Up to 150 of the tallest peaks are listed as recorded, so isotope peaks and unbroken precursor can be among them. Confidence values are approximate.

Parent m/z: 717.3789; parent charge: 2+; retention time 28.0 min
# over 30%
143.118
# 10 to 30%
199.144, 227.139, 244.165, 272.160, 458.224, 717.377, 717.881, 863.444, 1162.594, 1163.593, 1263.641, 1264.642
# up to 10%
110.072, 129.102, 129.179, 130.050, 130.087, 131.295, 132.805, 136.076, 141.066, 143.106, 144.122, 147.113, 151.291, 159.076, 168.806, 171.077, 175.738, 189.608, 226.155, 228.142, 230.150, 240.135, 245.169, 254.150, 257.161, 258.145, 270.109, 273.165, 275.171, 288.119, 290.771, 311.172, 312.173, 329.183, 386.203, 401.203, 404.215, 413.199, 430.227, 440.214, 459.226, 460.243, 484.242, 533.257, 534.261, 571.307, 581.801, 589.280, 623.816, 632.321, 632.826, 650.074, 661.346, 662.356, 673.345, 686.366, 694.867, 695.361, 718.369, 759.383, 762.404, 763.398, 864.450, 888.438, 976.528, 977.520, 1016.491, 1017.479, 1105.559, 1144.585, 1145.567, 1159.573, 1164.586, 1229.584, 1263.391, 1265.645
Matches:
* [+57.0215]-ITGEITTKEEQK 0.70
Ions assigned:
129.102 y1-H2O
130.087 y1-NH3
141.066 int. TG-H2O
143.118 a1
144.122 a1 isotope
147.113 y1
159.076 int. TG
230.150 int. TK
244.165 a2
245.169 a2 isotope
254.150 b2-H2O
257.161 y2-H2O
258.145 y2-NH3
270.109 int. TGE-H2O
272.160 b2
273.165 b2 isotope
275.171 y2
288.119 int. TGE
311.172 b3-H2O
312.173 b3-H2O isotope
329.183 b3
386.203 y3-H2O
401.203 int. TGEI
404.215 y3
430.227 a4
440.214 b4-H2O
458.224 b4
459.226 b4 isotope
460.243 int. TTKE
533.257 y4
534.261 y4 isotope
571.307 b5
581.801 y10^2
623.816 y11-NH3^2
632.321 y11^2
632.826 y11^2 isotope
661.346 y5
662.356 y5 isotope
717.377 precursor^2
717.881 precursor^2 isotope
762.404 y6
863.444 y7
864.450 y7 isotope
976.528 y8
1105.559 y9
1144.585 y10-H2O
1145.567 y10-NH3
1159.573 b10
1162.594 y10
1163.593 y10 isotope
1164.586 y10 2nd isotope
1263.641 y11
1264.642 y11 isotope
1265.645 y11 2nd isotope

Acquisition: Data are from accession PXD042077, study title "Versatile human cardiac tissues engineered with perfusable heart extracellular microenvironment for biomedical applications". The specimen is from Sus scrofa domesticus. The sample was digested using trypsin. MS/MS on Q Exactive HF, fragmentation by HCD.